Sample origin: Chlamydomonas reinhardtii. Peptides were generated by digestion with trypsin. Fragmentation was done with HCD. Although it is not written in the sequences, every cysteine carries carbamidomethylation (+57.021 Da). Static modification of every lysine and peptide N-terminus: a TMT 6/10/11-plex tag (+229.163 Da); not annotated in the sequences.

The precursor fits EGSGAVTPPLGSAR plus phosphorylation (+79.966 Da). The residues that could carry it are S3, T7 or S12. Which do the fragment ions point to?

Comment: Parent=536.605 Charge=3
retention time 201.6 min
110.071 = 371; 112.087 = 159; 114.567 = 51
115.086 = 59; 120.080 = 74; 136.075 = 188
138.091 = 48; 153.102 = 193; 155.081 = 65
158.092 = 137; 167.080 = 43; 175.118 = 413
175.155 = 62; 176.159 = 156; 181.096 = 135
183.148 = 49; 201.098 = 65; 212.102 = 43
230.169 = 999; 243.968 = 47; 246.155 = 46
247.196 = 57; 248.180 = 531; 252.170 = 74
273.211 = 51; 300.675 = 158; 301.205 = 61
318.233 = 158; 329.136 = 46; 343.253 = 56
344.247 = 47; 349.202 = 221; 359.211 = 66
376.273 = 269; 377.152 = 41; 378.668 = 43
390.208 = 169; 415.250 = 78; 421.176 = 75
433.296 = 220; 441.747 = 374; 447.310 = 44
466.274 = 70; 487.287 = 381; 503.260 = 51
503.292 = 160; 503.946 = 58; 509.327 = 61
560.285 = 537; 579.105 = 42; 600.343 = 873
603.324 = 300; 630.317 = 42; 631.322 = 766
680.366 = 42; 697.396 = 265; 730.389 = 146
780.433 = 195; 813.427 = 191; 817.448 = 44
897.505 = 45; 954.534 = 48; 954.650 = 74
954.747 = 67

The position is T7, as in EGSGAVT[+79.9663]PPLGSAR. b4 at 560.285, b5 at 631.322 and b6 at 730.389 can be matched with the modification on T7, but not with it on S3. T7 fits y7^2 at 349.202, y6 at 600.343 and y7 at 697.396; the alternative, S12, fails to.

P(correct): 99%
Fragment ions: 112.087 [imm(R-NH3)]; 158.092 [y1-NH3]; 175.118 [y1]; 230.169 [tag ion]; 246.155 [y2]; 300.675 [y6^2]; 349.202 [y7^2]; 359.211 [b1]; 390.208 [y4]; 503.260 [b3]; 503.292 [y5]; 503.946 [prec-H3PO4^3]; 560.285 [b4]; 600.343 [y6]; 603.324 [a5]; 631.322 [b5]; 680.366 [y7-NH3]; 697.396 [y7]; 730.389 [b6]; 780.433 [y8-H3PO4]; 813.427 [b7-H3PO4]